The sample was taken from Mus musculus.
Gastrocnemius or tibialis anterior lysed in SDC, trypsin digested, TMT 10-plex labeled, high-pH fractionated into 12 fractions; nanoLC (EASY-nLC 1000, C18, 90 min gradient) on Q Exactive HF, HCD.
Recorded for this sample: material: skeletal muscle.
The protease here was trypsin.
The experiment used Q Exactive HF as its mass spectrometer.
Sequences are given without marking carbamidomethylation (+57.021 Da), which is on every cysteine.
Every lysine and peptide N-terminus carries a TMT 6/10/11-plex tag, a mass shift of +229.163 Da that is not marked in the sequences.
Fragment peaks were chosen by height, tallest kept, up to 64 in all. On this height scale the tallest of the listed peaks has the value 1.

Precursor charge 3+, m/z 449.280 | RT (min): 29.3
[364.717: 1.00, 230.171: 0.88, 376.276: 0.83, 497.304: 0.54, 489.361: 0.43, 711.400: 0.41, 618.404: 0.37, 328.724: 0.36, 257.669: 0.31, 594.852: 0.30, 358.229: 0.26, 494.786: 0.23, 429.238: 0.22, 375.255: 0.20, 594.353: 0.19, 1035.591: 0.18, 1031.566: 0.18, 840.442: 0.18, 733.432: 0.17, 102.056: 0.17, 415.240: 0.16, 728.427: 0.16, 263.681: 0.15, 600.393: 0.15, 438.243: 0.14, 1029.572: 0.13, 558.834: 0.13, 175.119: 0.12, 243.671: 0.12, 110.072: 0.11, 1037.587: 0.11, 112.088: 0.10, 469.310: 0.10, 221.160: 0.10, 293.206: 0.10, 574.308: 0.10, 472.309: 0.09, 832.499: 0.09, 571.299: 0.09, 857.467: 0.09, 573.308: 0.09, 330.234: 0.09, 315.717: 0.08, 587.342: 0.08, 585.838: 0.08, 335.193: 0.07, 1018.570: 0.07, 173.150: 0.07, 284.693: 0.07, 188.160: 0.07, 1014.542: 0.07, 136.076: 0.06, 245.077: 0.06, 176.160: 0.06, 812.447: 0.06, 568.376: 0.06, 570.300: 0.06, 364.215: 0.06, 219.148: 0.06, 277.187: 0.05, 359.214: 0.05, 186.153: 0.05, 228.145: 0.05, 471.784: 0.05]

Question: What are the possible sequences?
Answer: {"QRVDELK": "very strong"}

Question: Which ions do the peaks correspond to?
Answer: 376.276 [y1] | 489.361 [y2] | 618.404 [y3] | 733.432 [y4] | 832.499 [y5] | 358.229 [b1] | 257.669 [b2 2+] | 728.427 [b4] | 364.717 [b4 2+] | 857.467 [b5] | 429.238 [b5 2+] | 600.393 [y3-H2O] | 497.304 [b2-NH3] | 711.400 [b4-NH3] | 840.442 [b5-NH3] | 330.234 [a1] | 245.077 [int(DE)] | 102.056 [immonium E] | 112.088 [immonium R-NH3] | 230.171 [tag ion]